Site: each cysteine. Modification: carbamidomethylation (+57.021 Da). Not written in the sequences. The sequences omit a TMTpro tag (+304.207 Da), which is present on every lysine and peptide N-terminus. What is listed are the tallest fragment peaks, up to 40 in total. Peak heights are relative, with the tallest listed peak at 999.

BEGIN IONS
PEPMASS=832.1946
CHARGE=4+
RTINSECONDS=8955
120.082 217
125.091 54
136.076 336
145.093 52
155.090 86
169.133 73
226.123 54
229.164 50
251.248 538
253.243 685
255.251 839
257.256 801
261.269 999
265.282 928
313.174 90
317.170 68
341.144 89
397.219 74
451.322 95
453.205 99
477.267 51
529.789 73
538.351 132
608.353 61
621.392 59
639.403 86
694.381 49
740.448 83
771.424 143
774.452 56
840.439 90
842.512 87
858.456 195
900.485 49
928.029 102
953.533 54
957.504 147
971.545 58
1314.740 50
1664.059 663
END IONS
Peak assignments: 451.322 y(1) | 538.351 y(2) | 639.403 y(3) | 740.448 y(4) | 900.485 y(5) | 957.504 y(6) | 608.353 b(3) | 771.424 b(4) | 858.456 b(5) | 971.545 b(6) | 621.392 y(3)-H2O | 840.439 b(5)-H2O | 953.533 b(6)-H2O | 120.082 imm. F | 136.076 imm. Y
Call: TTTYSISSTLNPQAPEFILGCTTSK (confidence 90%)
Theoretical neutral mass: 3324.7409 Da
Intensity explained: 21%
Measured neutral mass: 3324.749 Da

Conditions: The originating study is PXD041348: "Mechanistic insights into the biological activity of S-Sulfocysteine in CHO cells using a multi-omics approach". The sample comes from Cricetulus griseus. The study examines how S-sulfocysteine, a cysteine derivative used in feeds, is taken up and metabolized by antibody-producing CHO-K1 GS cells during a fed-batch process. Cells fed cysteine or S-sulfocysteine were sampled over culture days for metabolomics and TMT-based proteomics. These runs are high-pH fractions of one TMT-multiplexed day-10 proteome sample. Sample conditions: run type: fraction series; strain: CHO-K1 GS; material: cells; extract: tryptic peptides, high pH reversed-phase fraction; fraction: fraction 4. Proteolysis was carried out with trypsin. Run on timsTOF Pro.